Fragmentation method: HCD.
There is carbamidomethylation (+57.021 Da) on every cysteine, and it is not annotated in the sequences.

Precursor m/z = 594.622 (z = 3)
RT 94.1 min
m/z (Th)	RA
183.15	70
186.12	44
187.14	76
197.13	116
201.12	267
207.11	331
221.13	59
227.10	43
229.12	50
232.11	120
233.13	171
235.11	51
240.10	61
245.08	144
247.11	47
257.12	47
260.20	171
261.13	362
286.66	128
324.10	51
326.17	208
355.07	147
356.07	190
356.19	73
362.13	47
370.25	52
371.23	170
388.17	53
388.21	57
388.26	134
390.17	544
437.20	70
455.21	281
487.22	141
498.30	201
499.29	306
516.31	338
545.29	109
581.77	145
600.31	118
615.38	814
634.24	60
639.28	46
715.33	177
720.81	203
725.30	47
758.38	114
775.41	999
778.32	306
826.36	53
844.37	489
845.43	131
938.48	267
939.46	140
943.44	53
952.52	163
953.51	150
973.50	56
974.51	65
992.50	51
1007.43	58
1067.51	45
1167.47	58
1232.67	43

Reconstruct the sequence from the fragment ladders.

Precursor neutral mass is 1780.844 Da (m/z 594.622, charge state 3+).

y series, read from the C-terminus, beginning at water plus a proton (19.018):
y2 260.20: +241.18 = a gap that could be K + L/I
y3 388.26: +128.06 = Q
y4 516.31: +128.05 = Q
y5 615.38: +99.07 = V
y6 775.41: +160.03 = C(+57.02)
y7 938.48: +163.07 = Y
y8 1067.51: +129.03 = E
Beyond the last y ion, up to the whole peptide (MH+): 714.34 = a stretch of undetermined residues

The b ions, taken from the N-terminus, build up from a proton (1.007):
b2 261.13: +260.12 = a gap that could be L/I + M(+15.99), or P + Y
b3 390.17: +129.04 = E
b4 487.22: +97.05 = P
b5 600.31: +113.09 = L/I
b6 715.33: +115.02 = D
b7 844.37: +129.04 = E
b8 1007.43: +163.06 = Y
b9 1167.47: +160.04 = C(+57.02)

Together the steps give (260.12 Da)EPLDEYCVQQ(241.18 Da), with each open stretch written as its mass. Read L as L or I.

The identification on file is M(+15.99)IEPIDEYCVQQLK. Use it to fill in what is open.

- M(+15.99)I: calculated 260.119, observed 260.12
- LK: calculated 241.179, observed 241.18
Total: 1780.838 Da calculated, 1780.844 Da from the precursor.

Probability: 0.99
Peak labels:
- y(2), 260.20
- y(3), 388.26
- y(4), 516.31
- y(5), 615.38
- y(6), 775.41
- y(6) 2+, 388.21
- y(7), 938.48
- y(8), 1067.51
- b(2), 261.13
- b(3), 390.17
- b(4), 487.22
- b(5), 600.31
- b(6), 715.33
- b(7), 844.37
- b(8), 1007.43
- b(9), 1167.47
- y(3)-H2O, 370.25
- y(3)-NH3, 371.23
- y(4)-H2O, 498.30
- y(4)-NH3, 499.29
- y(6)-NH3, 758.38
- b(2)-CH4SO, 197.13
- b(3)-CH4SO, 326.17
- b(7)-H2O, 826.36
- b(8)-CH4SO, 943.44
- a(2), 233.13
- int(ID-CO), 201.12
- int(EP), 227.10
- int(ID), 229.12
- int(DE), 245.08
- int(QQ), 257.12
- int(YC), 324.10
- int(VQQ), 356.19
- int(CVQ), 388.17
- int(EPID), 455.21